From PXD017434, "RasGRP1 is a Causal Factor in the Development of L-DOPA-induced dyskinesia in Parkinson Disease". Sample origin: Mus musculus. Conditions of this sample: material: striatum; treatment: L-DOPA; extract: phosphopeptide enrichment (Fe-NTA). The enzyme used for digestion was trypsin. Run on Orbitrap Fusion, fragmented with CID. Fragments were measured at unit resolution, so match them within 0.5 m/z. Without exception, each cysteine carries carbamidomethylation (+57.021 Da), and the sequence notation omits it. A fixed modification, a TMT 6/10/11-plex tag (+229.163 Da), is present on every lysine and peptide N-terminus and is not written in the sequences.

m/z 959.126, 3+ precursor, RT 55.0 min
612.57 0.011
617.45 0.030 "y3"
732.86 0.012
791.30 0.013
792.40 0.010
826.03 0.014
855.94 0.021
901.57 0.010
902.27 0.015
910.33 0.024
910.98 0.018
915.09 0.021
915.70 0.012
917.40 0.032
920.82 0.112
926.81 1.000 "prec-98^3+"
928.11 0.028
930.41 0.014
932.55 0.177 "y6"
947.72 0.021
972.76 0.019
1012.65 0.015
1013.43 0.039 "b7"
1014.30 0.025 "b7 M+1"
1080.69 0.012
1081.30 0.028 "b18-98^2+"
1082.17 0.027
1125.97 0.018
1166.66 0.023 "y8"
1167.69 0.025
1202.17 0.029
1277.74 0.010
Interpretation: TQSS(+79.97)GQDGRPQEEPHAEDLQK [35%]; else TQS(+79.97)SGQDGRPQEEPHAEDLQK [35%]; else T(+79.97)QSSGQDGRPQEEPHAEDLQK [20%]
Localization is not certain.
Species: Mus musculus